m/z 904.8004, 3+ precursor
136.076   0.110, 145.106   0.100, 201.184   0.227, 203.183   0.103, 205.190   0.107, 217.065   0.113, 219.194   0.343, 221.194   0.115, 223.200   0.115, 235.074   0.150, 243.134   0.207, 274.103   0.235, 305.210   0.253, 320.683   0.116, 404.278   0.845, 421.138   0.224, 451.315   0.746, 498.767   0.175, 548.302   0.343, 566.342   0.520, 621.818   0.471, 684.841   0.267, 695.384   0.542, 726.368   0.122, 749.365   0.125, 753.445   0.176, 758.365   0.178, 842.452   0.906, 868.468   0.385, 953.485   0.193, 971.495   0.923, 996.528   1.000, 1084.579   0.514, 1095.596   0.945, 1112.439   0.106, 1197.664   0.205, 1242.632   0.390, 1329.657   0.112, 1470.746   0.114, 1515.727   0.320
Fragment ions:
ion	m/z
y_1	451.32
y_2	566.34
y_3	695.38
y_4	842.45
y_5	971.50
y_6	1084.58
y_7	1197.66
y_10	1470.75
b_1	404.28
b_8	1242.63
b_9	1329.66
b_11	1515.73
y_5-H2O	953.49
internal-EL	243.13
internal-SGE	274.10
Imm-Y	136.08
tag ion	305.21
Peptide call: [+304.2054]-VYGLDQVM[+31.9898]SGELLEFEDK[+304.2054]
Est. probability: 80%
Other possibilities: something else, probability 20%

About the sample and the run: The sample derives from Phaeodactylum tricornutum. Sample conditions: material: cells. The peptides result from digestion with trypsin. The experiment used LTQ Orbitrap Velos as its mass spectrometer.